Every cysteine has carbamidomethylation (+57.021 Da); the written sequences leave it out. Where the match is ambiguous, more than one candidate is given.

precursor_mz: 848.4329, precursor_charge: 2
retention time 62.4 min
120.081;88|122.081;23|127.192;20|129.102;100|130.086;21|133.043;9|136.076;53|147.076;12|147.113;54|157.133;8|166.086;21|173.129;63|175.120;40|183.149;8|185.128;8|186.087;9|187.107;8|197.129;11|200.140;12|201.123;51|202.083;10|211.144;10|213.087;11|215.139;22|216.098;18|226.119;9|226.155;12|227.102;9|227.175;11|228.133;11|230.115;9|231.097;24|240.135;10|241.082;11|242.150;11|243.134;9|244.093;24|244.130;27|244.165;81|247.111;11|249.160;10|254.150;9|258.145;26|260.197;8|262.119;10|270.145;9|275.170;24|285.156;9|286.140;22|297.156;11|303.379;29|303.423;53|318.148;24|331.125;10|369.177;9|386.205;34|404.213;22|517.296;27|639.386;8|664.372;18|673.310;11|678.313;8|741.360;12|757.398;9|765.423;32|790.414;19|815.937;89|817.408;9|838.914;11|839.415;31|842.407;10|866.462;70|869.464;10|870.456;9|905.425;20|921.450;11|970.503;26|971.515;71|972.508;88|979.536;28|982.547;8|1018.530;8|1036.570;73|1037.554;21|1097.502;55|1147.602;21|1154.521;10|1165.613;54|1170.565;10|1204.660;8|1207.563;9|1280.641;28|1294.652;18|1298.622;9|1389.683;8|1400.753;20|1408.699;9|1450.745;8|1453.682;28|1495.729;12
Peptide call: SLSNEEGLTTFIEQK (high, 90%)
PTMs: none
Precursor error: +8.8 ppm
Share of listed intensity explained: 39%
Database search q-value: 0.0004
Measured neutral mass: 1694.851 Da
Peak labels: 120.081 is F immonium; 129.102 is y1-H2O; 130.086 is y1-NH3; 147.113 is y1; 173.129 is a2; 201.123 is b2; 258.145 is y2-NH3; 270.145 is b3-H2O; 275.170 is y2; 331.125 is int(SNE); 386.205 is y3-H2O; 404.213 is y3; 517.296 is y4; 664.372 is y5; 765.423 is y6; 839.415 is prec-H2O^2; 866.462 is y7; 979.536 is y8; 1036.570 is y9; 1147.602 is y10-H2O; 1165.613 is y10; 1294.652 is y11; 1408.699 is y12; 1495.729 is y13

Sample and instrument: The digest was prepared with trypsin. The data were collected using HCD fragmentation.